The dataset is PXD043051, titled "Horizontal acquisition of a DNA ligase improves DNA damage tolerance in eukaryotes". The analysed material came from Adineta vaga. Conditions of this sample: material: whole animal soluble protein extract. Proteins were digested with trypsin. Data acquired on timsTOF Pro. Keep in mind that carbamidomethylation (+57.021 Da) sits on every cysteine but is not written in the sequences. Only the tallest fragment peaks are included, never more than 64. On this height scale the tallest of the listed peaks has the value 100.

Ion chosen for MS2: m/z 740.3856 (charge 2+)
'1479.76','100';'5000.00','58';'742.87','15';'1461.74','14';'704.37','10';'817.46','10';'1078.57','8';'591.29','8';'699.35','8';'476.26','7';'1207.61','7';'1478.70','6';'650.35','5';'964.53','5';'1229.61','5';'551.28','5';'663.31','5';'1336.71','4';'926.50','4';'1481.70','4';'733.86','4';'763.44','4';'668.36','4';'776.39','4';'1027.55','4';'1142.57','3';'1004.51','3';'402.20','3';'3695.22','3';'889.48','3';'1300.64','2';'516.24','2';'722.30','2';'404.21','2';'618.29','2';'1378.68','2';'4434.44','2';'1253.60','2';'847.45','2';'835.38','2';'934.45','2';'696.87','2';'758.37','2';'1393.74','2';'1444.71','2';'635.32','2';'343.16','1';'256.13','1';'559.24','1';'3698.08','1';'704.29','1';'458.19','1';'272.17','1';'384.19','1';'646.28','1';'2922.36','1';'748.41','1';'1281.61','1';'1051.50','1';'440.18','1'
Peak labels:
272.17 → y(2) +PR
476.26 → y(4) +GF
591.29 → y(5) +D
704.37 → y(6) +I
817.46 → y(7) +L
964.53 → y(8) +F
1078.57 → y(9) +N
1207.61 → y(10) +E
668.36 → y(11)²⁺ +K
696.87 → y(12)²⁺ +G
402.20 → b(4)
516.24 → b(5) +N
663.31 → b(6) +F
776.39 → b(7) +L
889.48 → b(8) +I
1004.51 → b(9) +D
256.13 → b(3)-NH3
384.19 → b(4)-H2O
646.28 → b(6)-NH3
635.32 → a(6)
1479.76 → parent
Best candidate: SGKENFLIDGFPR (almost certain)
Formula: C67H102N18O20
Monoisotopic mass: 1478.7518 Da
Mass error: +3.3 ppm
Explained intensity: 51%